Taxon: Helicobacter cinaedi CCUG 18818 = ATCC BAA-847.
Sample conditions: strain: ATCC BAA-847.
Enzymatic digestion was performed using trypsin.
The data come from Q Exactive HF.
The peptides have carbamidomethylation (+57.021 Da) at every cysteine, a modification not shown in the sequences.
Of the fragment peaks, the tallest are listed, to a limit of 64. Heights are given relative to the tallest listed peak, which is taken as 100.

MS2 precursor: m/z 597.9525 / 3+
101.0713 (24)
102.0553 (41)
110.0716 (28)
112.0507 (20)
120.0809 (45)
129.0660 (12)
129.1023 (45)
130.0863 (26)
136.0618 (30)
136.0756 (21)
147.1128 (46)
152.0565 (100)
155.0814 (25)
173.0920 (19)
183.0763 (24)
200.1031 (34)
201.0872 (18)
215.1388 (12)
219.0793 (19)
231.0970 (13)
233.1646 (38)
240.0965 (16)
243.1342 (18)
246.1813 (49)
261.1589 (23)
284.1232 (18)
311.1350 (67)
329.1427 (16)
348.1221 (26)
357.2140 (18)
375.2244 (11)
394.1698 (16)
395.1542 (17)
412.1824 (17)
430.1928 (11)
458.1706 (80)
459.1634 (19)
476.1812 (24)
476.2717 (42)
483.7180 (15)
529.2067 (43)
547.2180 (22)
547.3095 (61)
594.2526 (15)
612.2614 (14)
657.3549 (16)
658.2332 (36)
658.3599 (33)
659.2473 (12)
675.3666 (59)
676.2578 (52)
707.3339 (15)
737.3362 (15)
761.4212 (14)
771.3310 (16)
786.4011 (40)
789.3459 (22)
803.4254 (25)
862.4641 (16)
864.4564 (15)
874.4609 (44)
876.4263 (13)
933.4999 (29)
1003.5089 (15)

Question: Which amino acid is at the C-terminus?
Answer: Lysine, symbol K.

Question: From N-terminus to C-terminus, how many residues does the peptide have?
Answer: 16 residues long.

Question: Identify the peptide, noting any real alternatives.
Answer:
1. EAQM[+15.9949]AEIEAQQATEVK, firm, 99%

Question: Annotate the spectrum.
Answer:
101.0713 → imm(Q)
102.0553 → a1
129.1023 → y1-H2O
130.0863 → y1-NH3
147.1128 → y1
173.0920 → a2
183.0763 → b2-H2O
200.1031 → internal AQ
201.0872 → b2
215.1388 → internal EI-CO
219.0793 → internal M[+15.9949]A
231.0970 → internal TE
243.1342 → internal EI
246.1813 → y2
311.1350 → b3-H2O
329.1427 → b3
348.1221 → internal M[+15.9949]AE
357.2140 → y3-H2O
375.2244 → y3
412.1824 → b4-CH4SO
430.1928 → internal QATE
458.1706 → b4-H2O
476.1812 → b4
476.2717 → y4
529.2067 → b5-H2O
547.2180 → b5
547.3095 → y5
612.2614 → b6-CH4SO
657.3549 → y6-H2O
675.3666 → y6
676.2578 → b6
771.3310 → b7-H2O
786.4011 → y7-NH3
789.3459 → b7
803.4254 → y7
874.4609 → y8
1003.5089 → y9